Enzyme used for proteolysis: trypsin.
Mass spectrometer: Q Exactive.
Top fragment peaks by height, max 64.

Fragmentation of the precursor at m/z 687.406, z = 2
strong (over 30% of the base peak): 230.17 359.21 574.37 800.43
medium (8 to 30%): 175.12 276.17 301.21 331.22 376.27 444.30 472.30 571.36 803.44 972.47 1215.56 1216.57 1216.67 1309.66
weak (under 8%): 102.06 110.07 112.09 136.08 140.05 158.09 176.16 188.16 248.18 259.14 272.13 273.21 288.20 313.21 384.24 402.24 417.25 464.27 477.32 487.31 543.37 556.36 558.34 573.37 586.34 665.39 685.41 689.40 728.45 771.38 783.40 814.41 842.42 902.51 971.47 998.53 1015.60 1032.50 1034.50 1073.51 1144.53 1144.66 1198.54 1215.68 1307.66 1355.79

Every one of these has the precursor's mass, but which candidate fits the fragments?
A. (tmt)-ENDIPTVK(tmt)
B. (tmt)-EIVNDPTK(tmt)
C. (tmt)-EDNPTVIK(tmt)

(tmt)-EIVNDPTK(tmt), labeled B. Number of matched b and y ions: 4 for A, 13 for B and 4 for C.

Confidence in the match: 0.99
Fragment annotation: 102.06 imm. E, 230.17 whole tag, 331.22 a1, 359.21 b1, 376.27 y1, 444.30 a2, 472.30 b2, 477.32 y2, 543.37 a3, 556.36 y3-H2O, 571.36 b3, 574.37 y3, 685.41 b4, 689.40 y4, 783.40 b5-NH3, 800.43 b5, 803.44 y5, 902.51 y6, 998.53 b7, 1015.60 y7